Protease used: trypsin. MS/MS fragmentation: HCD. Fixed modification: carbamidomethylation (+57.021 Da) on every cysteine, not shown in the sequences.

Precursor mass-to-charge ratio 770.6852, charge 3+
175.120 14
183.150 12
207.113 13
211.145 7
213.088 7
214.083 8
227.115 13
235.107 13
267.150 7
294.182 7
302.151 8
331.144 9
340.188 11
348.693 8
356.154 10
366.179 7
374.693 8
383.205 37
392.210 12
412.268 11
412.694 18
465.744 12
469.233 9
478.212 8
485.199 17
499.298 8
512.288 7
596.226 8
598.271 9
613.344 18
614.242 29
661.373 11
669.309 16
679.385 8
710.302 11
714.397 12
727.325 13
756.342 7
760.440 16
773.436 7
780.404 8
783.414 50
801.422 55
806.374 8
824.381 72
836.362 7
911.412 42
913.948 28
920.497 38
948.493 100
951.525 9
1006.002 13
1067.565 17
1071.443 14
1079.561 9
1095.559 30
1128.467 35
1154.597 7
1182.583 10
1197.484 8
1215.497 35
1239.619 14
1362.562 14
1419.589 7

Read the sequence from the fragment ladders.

Neutral precursor mass: 2309.034 Da, from m/z 770.6852 at charge 3+.

y series (read from the C-terminus; start 19.018, water plus a proton):
y2 227.115: +208.097 = a gap that could be A + H
y3 356.154: +129.039 = E
y4 485.199: +129.045 = E
y5 614.242: +129.043 = E
y6 727.325: +113.083 = L/I
y7 824.381: +97.056 = P
y8 911.412: +87.031 = S
y9 1071.443: +160.031 = C(+57.02)
y10 1128.467: +57.024 = G
y11 1215.497: +87.030 = S
y12 1362.562: +147.065 = F
MH+ - last y ion: 947.48 = unidentified residues

b-ion ladder, read starting at the N-terminus, from a single proton (1.007):
b ion 412.268: +411.261 = unidentified residues
b ion 499.298: +87.030 = S
b ion 613.344: +114.046 = N
b ion 714.397: +101.053 = T
b ion 801.422: +87.025 = S
b ion 948.493: +147.071 = F
b ion 1095.559: +147.066 = F
b ion 1182.583: +87.024 = S
b ion 1239.619: +57.036 = G

Together the steps give {411.261}SNTSFFSGCSPLEEE{208.097}, with each open stretch written as its mass. I and L are not distinguished.

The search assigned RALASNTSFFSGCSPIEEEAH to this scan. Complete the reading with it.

- RALA: calculated 411.259, observed 411.261
- AH: calculated 208.096, observed 208.097
Whole peptide: calculated 2309.038 Da, measured 2309.034.

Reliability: 99%
Marked peaks: 227.115 [y2 +AH], 356.154 [y3 +E], 485.199 [y4 +E], 614.242 [y5 +E], 727.325 [y6 +I], 824.381 [y7 +P], 412.694 [y7 2+], 911.412 [y8 +S], 1071.443 [y9 +C], 1128.467 [y10 +G], 1215.497 [y11 +S], 1362.562 [y12 +F], 412.268 [b4], 499.298 [b5 +S], 613.344 [b6 +N], 714.397 [b7 +T], 801.422 [b8 +S], 948.493 [b9 +F], 1095.559 [b10 +F], 1182.583 [b11 +S], 1239.619 [b12 +G], 596.226 [y5-H2O], 806.374 [y7-H2O], 1197.484 [y11-H2O], 348.693 [b7-H2O 2+], 783.414 [b8-H2O], 392.210 [b8-H2O 2+], 465.744 [b9-H2O 2+], 920.497 [a9], 1067.565 [a10], 1154.597 [a11], 183.150 [internal-PI-CO], 207.113 [internal-SF-CO], 211.145 [internal-PI], 235.107 [internal-SF], 340.188 [internal-PIE], 469.233 [internal-PIEE], 598.271 [internal-PIEEE], 669.309 [internal-PIEEEA]